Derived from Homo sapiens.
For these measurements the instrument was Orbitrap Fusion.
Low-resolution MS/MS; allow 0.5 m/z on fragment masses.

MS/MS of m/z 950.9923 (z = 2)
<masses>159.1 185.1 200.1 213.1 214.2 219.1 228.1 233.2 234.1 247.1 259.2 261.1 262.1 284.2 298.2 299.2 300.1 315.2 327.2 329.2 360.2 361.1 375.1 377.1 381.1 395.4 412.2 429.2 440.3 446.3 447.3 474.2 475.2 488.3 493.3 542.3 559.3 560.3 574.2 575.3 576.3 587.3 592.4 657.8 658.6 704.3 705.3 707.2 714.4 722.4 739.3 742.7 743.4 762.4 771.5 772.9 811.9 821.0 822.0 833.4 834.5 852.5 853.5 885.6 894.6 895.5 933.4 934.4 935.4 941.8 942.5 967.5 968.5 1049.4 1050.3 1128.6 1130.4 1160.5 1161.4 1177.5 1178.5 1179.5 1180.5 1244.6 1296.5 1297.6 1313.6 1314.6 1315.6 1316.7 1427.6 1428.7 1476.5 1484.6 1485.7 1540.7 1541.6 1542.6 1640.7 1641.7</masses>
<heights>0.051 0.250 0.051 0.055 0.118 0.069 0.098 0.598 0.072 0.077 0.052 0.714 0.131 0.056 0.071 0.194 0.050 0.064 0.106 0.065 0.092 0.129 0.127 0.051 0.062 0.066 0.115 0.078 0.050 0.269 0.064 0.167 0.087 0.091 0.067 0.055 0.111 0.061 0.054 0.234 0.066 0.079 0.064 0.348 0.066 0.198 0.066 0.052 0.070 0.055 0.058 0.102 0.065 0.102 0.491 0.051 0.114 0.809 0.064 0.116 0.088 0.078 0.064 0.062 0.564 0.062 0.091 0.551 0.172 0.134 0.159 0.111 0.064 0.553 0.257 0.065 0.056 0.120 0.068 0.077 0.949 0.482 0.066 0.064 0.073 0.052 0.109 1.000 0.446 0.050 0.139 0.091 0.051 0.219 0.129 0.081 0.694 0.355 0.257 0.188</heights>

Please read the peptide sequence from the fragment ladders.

Given a precursor m/z of 950.9923 and a charge of 2+, the neutral mass equals 1899.970 Da.

Series: y; read from: C-terminus; start: water plus a proton (19.018):
y ion 185.1: +166.1 = residues left unassigned
y ion 298.2: +113.1 = L/I
y ion 412.2: +114.0 = N
y ion 575.3: +163.1 = Y
y ion 704.3: +129.0 = E
y ion 833.4: +129.1 = E
y ion 934.4: +101.0 = T
y ion 1049.4: +115.0 = D
y ion 1178.5: +129.1 = E
y ion 1314.6: +136.1 = residues left unassigned
y ion 1427.6: +113.0 = L/I
y ion 1484.6: +57.0 = G
y ion 1541.6: +57.0 = G
y ion 1640.7: +99.1 = V
Mass difference, last y ion to MH+: 260.3 = a gap (could be E + M, or F + L/I, or L/I + M(+15.99), or P + Y, in either order)

b ions in order from the N-terminus, measured from a proton (1.007):
b2 261.1: +260.1 = a gap (could be E + M, or F + L/I, or L/I + M(+15.99), or P + Y, in either order)
b3 360.2: +99.1 = V
b ion 474.2: +114.0 = possibly N, or G + G
b ion 587.3: +113.1 = L/I
b ion 852.5: +265.2 = a gap (could be H + K/Q, in either order)
b ion 967.5: +115.0 = D

So far the sequence reads {260.1}VGGL{136.1}EDTEEYNL{166.1}, with masses in place of the unread parts. L = Leu or Ile.

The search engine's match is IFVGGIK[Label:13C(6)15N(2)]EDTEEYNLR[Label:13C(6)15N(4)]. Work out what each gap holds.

260.1 = IF (calculated 260.152)
136.1 = K[Label:13C(6)15N(2)] (calculated 136.109)
166.1 = R[Label:13C(6)15N(4)] (calculated 166.109)
The peptide's calculated mass is 1899.970 Da.

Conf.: high
Peaks accounted for: 185.1 [y1], 233.2 [a2], 261.1 [b2], 298.2 [y2], 360.2 [b3], 412.2 [y3], 446.3 [a5], 474.2 [b5], 559.3 [a6], 575.3 [y4], 576.3 [y4 isotope], 587.3 [b6], 657.8 [y10 2+], 704.3 [y5], 714.4 [y11 2+], 742.7 [y12 2+], 762.4 [y13-H2O 2+], 771.5 [y13 2+], 811.9 [y14-H2O 2+], 821.0 [y14 2+], 833.4 [y6], 852.5 [b8], 894.6 [y15 2+], 934.4 [y7], 935.4 [y7 isotope], 941.8 [parent-H2O 2+], 967.5 [b9], 968.5 [b9 isotope], 1049.4 [y8], 1050.3 [y8 isotope], 1160.5 [y9-H2O], 1178.5 [y9], 1179.5 [y9 isotope], 1296.5 [y10-H2O], 1314.6 [y10], 1315.6 [y10 isotope], 1427.6 [y11], 1428.7 [y11 isotope], 1484.6 [y12], 1485.7 [y12 isotope], 1541.6 [y13], 1542.6 [y13 isotope], 1640.7 [y14], 1641.7 [y14 isotope]